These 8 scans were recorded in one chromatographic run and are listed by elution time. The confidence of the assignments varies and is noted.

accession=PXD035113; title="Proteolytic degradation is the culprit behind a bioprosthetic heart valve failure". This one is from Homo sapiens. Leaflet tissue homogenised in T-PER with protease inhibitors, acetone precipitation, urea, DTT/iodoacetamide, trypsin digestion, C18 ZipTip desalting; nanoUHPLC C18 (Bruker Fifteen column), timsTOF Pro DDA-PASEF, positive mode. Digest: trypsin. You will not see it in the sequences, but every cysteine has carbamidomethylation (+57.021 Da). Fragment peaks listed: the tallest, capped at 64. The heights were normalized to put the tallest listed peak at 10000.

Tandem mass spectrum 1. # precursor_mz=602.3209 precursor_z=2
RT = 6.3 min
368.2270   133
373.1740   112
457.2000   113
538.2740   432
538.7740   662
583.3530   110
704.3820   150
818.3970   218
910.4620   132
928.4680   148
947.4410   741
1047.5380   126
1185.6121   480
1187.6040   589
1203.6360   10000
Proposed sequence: KKEDALNETR
Conf.: good
Fragment annotation:
368.23,b3-H2O
538.27,y9 2+
818.40,y7
910.46,b8-H2O
928.47,b8
947.44,y8
1203.64,precursor

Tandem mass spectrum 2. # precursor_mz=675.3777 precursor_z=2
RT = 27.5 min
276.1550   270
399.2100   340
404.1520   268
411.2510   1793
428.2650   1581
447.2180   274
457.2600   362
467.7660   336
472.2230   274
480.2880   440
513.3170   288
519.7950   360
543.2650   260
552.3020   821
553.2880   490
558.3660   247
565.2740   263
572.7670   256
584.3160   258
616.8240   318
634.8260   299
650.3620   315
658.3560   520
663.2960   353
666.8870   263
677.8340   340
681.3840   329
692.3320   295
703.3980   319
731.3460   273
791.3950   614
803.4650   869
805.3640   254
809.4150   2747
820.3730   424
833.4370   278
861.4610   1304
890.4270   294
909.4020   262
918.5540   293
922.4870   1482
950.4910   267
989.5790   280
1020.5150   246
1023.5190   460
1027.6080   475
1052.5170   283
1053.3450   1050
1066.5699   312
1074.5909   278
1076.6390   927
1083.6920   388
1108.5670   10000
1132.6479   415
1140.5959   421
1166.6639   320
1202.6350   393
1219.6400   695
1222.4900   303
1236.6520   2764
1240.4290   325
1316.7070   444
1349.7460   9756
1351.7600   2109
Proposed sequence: LKWIQEYLEK
Conf.: firm
Fragment annotation:
276.16,y2
428.27,b3
552.30,y4
791.40,y6-H2O
922.49,y7
1074.59,b8
1108.57,y8
1219.64,y9-NH3
1236.65,y9
1349.75,precursor

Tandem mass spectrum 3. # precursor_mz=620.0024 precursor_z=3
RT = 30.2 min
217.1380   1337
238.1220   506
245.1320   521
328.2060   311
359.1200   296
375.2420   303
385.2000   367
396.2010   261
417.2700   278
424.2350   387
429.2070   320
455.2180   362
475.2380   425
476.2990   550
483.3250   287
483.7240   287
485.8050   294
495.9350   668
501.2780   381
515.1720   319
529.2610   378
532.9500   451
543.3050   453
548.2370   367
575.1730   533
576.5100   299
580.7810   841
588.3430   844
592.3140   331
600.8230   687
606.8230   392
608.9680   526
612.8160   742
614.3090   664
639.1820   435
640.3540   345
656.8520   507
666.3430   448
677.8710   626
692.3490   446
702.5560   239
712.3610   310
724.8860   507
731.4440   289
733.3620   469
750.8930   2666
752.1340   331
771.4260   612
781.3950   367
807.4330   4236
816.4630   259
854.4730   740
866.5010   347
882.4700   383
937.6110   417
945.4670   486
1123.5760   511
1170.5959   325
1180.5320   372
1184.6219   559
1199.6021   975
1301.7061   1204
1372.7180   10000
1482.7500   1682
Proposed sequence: MLLQATDDVLRGELQR
Conf.: good
Fragment annotation:
217.14,a2
245.13,b2
543.31,y9 2+
592.31,y10-NH3 2+
600.82,y10 2+
640.35,b6-H2O
750.89,y13 2+
807.43,y14 2+
1372.72,y12
1482.75,y13-H2O

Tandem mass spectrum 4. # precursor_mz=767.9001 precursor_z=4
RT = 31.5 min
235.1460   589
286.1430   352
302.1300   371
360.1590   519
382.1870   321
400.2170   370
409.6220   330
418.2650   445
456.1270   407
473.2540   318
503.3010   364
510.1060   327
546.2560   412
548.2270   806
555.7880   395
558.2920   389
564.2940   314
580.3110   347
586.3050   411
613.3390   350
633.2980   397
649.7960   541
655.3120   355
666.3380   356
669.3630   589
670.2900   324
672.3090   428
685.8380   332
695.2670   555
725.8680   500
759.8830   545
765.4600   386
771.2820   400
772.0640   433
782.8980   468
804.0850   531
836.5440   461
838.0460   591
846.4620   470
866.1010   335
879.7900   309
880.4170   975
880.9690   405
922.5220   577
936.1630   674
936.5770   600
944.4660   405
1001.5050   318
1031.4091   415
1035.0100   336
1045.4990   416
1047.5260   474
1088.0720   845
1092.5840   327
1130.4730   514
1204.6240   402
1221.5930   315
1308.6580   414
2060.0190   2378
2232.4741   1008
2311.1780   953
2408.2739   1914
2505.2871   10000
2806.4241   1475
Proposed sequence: YVAVMPPHIGDQPLTGAYTVTLDGRGPSR
Conf.: tentative
Fragment annotation:
235.15,a2
286.14,internal IGD
564.29,b5
759.88,b14 2+
880.97,y17 2+
936.16,y27 3+
1047.53,b10-H2O
1204.62,y23 2+
1308.66,b12
2311.18,y22
2408.27,y23
2505.29,y24
2806.42,y27

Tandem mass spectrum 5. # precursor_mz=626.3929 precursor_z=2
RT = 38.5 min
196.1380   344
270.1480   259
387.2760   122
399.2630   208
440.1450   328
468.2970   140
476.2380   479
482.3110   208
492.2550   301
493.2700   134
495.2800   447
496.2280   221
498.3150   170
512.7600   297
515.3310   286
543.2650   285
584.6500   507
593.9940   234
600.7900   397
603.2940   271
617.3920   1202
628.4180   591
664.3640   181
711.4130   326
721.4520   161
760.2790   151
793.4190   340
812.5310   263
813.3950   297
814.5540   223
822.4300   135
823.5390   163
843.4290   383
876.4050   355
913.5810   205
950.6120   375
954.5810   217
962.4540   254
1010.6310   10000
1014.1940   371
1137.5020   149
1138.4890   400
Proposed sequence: QLPTALLQVLR
Conf.: firm
Fragment annotation:
387.28,y3
399.26,internal TALL
493.27,b5-H2O
515.33,y4
617.39,precursor-H2O 2+
628.42,y5
812.53,y7
913.58,y8
1010.63,y9

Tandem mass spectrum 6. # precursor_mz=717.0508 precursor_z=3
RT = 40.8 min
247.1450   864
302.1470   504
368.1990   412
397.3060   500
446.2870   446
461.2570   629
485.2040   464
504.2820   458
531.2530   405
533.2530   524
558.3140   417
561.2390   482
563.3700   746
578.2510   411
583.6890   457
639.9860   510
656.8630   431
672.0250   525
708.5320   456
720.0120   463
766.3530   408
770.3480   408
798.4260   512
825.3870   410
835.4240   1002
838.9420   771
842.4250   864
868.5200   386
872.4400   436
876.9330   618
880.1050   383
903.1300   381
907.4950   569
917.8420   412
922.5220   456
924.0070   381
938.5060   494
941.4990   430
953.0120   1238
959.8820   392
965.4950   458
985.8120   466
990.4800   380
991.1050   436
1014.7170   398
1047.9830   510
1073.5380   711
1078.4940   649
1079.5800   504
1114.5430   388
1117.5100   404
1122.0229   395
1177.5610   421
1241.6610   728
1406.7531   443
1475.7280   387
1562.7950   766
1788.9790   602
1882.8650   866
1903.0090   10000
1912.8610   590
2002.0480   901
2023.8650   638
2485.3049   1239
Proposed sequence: FVGGLLSAYYLSGEEIFRK
Conf.: good
Fragment annotation:
247.15,b2
485.20,internal SAYY
563.37,y4
965.50,y8
1241.66,y10
1562.80,y13
1788.98,y15
1903.01,y17
2002.05,y18

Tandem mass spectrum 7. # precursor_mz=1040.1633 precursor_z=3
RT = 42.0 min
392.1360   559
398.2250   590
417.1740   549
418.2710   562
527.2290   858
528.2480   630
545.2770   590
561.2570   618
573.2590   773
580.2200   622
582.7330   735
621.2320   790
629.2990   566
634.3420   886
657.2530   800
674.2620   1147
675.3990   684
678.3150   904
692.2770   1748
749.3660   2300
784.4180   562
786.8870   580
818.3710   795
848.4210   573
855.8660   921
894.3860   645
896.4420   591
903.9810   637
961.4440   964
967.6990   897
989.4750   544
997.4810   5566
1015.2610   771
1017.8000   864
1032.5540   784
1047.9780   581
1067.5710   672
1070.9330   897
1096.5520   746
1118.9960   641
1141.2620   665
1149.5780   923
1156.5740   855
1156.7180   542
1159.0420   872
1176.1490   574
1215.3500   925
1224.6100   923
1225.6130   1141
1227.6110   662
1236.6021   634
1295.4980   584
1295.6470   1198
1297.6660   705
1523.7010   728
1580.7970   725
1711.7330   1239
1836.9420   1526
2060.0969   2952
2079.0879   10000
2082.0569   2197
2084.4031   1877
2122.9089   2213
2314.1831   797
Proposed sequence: EMMQTAMQNTM[+15.9949]LINGIAQVTFDSETAVK
Conf.: fair
Lower-ranked matches: EMMQTAM[+15.9949]QNTMLINGIAQVTFDSETAVK - speculative
Fragment annotation, assuming the first:
392.14,b3
418.27,y4
621.23,b5
634.34,y6
674.26,b6-H2O
692.28,b6
749.37,y7
896.44,y8
997.48,y9
1096.55,y10
1224.61,y11
1225.61,y11 iso1
1295.50,b11-H2O
1295.65,y12

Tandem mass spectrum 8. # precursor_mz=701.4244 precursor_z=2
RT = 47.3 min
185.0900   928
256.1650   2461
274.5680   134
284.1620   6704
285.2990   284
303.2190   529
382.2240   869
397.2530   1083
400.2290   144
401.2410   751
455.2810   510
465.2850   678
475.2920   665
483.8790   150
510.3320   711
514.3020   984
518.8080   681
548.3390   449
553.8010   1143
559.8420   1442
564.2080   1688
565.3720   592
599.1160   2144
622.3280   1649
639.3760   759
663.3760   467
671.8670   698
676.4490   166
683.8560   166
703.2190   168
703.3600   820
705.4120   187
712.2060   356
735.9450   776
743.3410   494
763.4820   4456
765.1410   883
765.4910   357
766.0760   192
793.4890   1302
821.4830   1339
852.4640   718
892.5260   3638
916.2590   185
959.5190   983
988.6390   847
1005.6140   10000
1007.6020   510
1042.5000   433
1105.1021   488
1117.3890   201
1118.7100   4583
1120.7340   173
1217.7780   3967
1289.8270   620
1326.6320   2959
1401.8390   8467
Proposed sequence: [+42.0106]-AAVILESIFLKR
Conf.: firm
Fragment annotation:
185.09,b2
256.17,a3
284.16,b3
303.22,y2
397.25,b4
510.33,b5
559.84,y9 2+
639.38,b6
676.45,y5
763.48,y6
821.48,b8-H2O
892.53,y7
1005.61,y8
1118.71,y9
1217.78,y10